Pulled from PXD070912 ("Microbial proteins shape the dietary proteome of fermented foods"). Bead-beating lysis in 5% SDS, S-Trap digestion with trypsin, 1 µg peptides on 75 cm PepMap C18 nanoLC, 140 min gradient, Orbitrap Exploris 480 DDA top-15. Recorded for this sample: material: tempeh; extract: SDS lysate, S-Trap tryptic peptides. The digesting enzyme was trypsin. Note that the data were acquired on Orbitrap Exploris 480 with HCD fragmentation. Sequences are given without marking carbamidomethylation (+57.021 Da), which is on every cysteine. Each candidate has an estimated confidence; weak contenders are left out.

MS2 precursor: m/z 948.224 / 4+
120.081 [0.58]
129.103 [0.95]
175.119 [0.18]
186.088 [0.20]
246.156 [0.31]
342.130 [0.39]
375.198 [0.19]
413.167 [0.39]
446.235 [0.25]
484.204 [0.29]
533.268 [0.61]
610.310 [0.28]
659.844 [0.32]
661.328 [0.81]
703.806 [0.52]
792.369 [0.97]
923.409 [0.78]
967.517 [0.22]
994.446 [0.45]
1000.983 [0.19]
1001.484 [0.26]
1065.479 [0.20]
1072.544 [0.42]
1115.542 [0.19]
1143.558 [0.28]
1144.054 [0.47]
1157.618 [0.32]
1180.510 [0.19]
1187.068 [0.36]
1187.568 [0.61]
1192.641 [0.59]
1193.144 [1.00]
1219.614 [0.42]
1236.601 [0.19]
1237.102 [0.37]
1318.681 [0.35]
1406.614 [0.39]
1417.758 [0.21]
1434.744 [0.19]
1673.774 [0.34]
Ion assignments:
175.119  y1
246.156  y2
375.198  y3
446.235  y4
533.268  y5
661.328  y6
792.369  y7
923.409  y8
994.446  y9
1065.479  y10
1180.510  y11
1406.614  y13
703.806  y13^2
1673.774  y16
1000.983  y19^2
1143.558  y22^2
1187.068  y23^2
1236.601  y24^2
186.088  b2
1072.544  b10
1219.614  b11
610.310  b11^2
1318.681  b12
659.844  b12^2
1417.758  b13
1192.641  b23^2
1115.542  b32^3
342.130  internal PED
413.167  internal APED
484.204  internal PEDAA
120.081  immonium F
1001.484  y19^2 M+1
1144.054  y22^2 M+1
1187.568  y23^2 M+1
1193.144  b23^2 M+1
1237.102  y24^2 M+1
Match: GQNPIKYGDVFVVSGDLAQKPVAPEDAAMMQSAEAR, probability 99%
Molecular formula: C164H261N45O54S2
Explained intensity: 90%
Bonds covered: 20 of 35
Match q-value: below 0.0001
Observed mass: 3788.867 Da
Order not shown by the fragments: G1-Q2, N3-V10, G15-L17, A18-K20, P21-A23, P24-E25